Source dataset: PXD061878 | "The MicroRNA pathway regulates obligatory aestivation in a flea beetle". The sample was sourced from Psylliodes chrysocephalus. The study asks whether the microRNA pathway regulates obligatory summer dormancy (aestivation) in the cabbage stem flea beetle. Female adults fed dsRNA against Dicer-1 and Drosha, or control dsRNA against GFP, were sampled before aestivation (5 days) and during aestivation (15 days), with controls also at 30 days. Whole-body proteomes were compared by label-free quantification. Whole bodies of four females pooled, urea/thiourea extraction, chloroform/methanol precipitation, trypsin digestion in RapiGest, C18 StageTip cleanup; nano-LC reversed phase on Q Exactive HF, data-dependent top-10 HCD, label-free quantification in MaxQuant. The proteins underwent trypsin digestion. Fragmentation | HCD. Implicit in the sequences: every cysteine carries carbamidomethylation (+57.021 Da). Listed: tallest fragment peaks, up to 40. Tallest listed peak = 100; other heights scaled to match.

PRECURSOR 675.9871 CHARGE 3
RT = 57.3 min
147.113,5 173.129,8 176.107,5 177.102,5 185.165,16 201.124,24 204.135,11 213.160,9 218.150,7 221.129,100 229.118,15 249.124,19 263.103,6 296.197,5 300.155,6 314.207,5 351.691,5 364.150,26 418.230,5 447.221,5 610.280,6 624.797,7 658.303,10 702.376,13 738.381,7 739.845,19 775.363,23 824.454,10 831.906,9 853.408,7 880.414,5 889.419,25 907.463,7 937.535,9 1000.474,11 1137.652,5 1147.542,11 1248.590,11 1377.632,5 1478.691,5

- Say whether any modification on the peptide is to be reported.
  The answer is no.

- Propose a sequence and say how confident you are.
  * TFDLATETFFDKYNEGK | almost certain

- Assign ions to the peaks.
  a2: 221.13
b3: 364.15
y15(2+): 889.42
internal DL-28: 201.12
y13(2+): 775.36
y12(2+): 739.85
b2: 249.12
internal DL: 229.12
y10: 1248.59
y9: 1147.54
y8: 1000.47
y2: 204.14
y14(2+): 831.91
y6: 738.38
y7: 853.41
y10(2+): 624.80
y5: 610.28
internal DLA: 300.16
internal FD: 263.10
y15-18(2+): 880.41
y1: 147.11
y12: 1478.69
y4: 447.22
y11: 1377.63

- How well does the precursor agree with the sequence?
  Against the calculated m/z of 675.9862, the error is +1.3 ppm.

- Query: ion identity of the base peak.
  The peak at m/z 221.129 belongs to a2, i.e. the first 2 residues (TF), charge 1+, minus CO.

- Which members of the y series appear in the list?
  y1, y2, y4, y5, y6, y7, y8, y9, y10, y11, y12, y13, y14 and y15.